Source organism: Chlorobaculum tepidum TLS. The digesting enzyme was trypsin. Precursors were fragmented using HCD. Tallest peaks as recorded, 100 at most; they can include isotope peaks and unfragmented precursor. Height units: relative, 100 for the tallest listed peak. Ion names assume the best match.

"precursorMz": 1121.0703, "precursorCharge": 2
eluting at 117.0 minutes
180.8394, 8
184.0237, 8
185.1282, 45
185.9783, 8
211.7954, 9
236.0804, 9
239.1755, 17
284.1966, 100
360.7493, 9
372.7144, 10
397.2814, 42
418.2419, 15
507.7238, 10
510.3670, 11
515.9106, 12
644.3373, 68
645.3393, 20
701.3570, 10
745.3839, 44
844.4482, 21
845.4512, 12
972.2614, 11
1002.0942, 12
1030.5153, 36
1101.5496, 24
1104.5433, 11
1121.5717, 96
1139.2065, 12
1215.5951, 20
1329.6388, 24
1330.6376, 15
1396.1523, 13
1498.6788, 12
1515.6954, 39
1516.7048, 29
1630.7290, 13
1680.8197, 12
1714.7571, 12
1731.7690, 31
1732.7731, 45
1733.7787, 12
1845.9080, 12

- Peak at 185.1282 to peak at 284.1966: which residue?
  It works out to 99.0684, which fits valine (V) (residue mass 99.0684).

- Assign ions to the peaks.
  284.1966 = b3, 644.3373 = y6, 185.1282 = b2, 1732.7731 = y17 iso1, 745.3839 = y7, 397.2814 = b4, 1515.6954 = y15, 1030.5153 = y10, 1731.7690 = y17, 1516.7048 = y15 iso1, 1329.6388 = y13, 1101.5496 = y11, 844.4482 = y8, 1215.5951 = y12, 645.3393 = y6 iso1, 1330.6376 = y13 iso1, 418.2419 = y4, 1630.7290 = y16, 1714.7571 = y17-17, 1733.7787 = y17 iso2, 1498.6788 = y15-17, 845.4512 = y8 iso1, 510.3670 = b5

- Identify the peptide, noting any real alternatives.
    ALVLITDGENNAGEVTPETAAR (99%)

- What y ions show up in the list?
  y4, y6, y7, y8, y10, y11, y12, y13, y15, y16 and y17.

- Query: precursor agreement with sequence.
  The calculated value is m/z 1121.0715, and the resulting error is -1.1 ppm.